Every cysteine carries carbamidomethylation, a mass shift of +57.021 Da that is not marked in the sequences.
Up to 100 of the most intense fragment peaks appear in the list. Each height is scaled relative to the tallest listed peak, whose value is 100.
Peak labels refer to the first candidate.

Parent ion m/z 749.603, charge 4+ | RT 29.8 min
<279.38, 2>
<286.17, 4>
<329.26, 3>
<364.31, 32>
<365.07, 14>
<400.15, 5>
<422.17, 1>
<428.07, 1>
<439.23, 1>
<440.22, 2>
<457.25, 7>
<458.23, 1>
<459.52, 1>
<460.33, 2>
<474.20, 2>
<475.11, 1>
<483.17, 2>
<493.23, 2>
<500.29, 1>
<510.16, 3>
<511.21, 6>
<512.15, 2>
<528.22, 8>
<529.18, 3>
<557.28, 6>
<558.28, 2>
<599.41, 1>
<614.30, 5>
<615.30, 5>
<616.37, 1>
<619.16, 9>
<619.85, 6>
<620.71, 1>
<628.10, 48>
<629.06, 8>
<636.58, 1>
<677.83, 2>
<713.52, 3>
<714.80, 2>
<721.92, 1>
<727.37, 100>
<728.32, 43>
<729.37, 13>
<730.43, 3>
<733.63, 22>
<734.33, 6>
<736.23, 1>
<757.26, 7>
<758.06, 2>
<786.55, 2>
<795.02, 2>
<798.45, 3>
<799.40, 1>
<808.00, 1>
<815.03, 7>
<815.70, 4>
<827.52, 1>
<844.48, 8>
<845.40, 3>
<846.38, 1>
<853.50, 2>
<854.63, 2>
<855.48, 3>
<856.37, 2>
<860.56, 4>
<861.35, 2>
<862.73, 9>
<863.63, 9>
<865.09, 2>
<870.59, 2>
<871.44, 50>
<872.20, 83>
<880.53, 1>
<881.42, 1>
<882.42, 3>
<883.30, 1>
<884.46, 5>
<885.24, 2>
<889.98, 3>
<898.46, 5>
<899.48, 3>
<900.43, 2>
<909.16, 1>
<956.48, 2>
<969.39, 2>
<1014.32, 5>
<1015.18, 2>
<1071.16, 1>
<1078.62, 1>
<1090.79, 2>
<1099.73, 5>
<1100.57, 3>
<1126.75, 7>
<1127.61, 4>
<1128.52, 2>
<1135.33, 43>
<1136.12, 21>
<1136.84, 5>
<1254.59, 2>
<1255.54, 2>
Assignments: none
Best candidate: unassigned

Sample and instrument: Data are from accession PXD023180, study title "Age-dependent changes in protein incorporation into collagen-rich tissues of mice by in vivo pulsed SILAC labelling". The sample originates from Mus musculus. Bone/cartilage: DTT/IAA, 4 M GuHCl, trypsin; plasma and cryomilled skin: urea/SDS extraction, methanol/chloroform precipitation, trypsin; C18 SPE. Nano-LC (50 cm EASY-Spray, 60 min gradient) on Orbitrap Fusion Lumos or Q Exactive HF. Sample details: treatment: pulsed SILAC heavy lysine diet. Digestion enzyme: trypsin. Method used for fragmentation: CID. Low-resolution MS/MS; allow 0.5 m/z on fragment masses.